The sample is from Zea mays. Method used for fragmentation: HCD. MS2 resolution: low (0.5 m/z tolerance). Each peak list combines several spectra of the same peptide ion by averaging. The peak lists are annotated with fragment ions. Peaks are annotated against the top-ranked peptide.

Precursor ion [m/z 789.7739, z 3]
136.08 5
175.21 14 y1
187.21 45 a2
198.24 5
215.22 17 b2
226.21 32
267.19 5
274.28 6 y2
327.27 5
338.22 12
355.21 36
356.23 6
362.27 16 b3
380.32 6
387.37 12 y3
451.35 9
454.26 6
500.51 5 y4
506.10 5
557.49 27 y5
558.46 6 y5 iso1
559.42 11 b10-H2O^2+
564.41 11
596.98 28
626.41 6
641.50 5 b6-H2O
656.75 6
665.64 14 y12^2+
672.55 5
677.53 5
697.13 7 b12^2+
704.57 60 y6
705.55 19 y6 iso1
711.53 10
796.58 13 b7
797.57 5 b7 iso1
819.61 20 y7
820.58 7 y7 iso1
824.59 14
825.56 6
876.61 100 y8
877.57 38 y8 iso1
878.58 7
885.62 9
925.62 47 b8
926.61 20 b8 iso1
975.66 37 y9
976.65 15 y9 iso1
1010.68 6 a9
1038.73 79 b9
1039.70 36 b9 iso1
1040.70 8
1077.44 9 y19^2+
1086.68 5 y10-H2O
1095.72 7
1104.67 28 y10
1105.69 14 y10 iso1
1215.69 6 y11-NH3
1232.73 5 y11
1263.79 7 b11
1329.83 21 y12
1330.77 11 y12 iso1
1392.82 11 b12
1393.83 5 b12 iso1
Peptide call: TLFLLAHELPQEVGDFGILVR
Conf.: 99%
Modified residues: none; Formula: C111H175N27O30; Theoretical neutral mass: 2366.2998 Da; Matched intensity: 76%; Backbone bonds with an ion: 16 of 20; Residues the ladder does not order: T1-L2, L4-H7